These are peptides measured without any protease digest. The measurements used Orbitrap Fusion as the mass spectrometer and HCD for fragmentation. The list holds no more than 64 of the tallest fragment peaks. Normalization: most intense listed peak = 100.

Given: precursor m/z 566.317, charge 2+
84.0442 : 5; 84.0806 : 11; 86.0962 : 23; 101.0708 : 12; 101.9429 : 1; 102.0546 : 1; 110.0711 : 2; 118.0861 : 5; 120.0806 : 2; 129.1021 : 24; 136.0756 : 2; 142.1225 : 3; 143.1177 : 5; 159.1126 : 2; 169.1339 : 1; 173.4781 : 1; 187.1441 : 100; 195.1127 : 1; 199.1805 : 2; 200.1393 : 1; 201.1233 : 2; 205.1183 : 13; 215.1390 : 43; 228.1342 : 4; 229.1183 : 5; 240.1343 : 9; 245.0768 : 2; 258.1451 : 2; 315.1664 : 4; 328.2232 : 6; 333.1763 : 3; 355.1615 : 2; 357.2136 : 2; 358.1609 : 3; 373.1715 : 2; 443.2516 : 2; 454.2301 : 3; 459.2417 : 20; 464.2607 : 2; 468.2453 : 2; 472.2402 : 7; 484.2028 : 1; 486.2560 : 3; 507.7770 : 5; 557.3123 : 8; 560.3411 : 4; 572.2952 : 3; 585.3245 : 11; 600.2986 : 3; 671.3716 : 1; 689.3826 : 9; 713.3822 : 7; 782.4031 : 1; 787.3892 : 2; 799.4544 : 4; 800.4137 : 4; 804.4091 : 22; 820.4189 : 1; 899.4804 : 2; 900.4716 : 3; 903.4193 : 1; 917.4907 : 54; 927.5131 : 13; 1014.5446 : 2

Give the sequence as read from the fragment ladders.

Given a precursor m/z of 566.317 and a charge of 2+, the neutral mass equals 1130.619 Da.

y series from the C-terminal end, starting value H2O + H+ (19.018):
y1 118.0861: +99.0683 = V
y2 205.1183: +87.0322 = S
y3 333.1763: +128.0580 = Q
y5 560.3411: +227.1648 = a gap, perhaps K + V
y6 689.3826: +129.0415 = E
y7 804.4091: +115.0265 = D
y8 917.4907: +113.0816 = L/I
The whole peptide (MH+) lies 214.14 above the last y ion, matching a gap, perhaps L/I + T

From a start of one proton (1.007), the b ions read from the N-terminal end:
b2 215.1390: +214.1317 = a gap, perhaps L/I + T
b3 328.2232: +113.0842 = L/I
b4 443.2516: +115.0284 = D
b5 572.2952: +129.0436 = E
b7 799.4544: +227.1592 = a gap, perhaps K + V
b8 927.5131: +128.0587 = Q
b9 1014.5446: +87.0315 = S
How far from the last b ion to MH+ minus water? 99.07 = V

Result: [gap 214.1317]LDE[gap 227.1592]QSV, incomplete where a mass is shown. I and L are not distinguished.

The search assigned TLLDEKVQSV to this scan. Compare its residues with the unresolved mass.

214.1317: TL, 214.132 by calculation
227.1592: KV, 227.163 by calculation
The whole peptide comes to 1130.618 Da, against 1130.619 measured.

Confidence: secure
Fragment annotation:
imm E-H2O	84.04
imm K-NH3	84.08
imm L/I	86.10
imm Q	101.07
imm E	102.05
y1	118.09
a2	187.14
VQ-CO internal	200.14
LD-CO internal	201.12
y2	205.12
b2	215.14
VQ internal	228.13
LD internal	229.12
EK-H2O internal	240.13
DE internal	245.08
EK internal	258.15
y3-H2O	315.17
b3	328.22
y3	333.18
DEK-H2O internal	355.16
EKV internal	357.21
LDE internal	358.16
DEK internal	373.17
b4	443.25
b8^2	464.26
DEKV internal	472.24
LDEK internal	486.26
b9^2	507.78
p-H2O^2	557.31
y5	560.34
b5	572.30
y6-H2O	671.37
y6	689.38
y7-NH3	787.39
b7	799.45
y7	804.41
y8-H2O	899.48
y8-NH3	900.47
y8	917.49
b8	927.51
b9	1014.54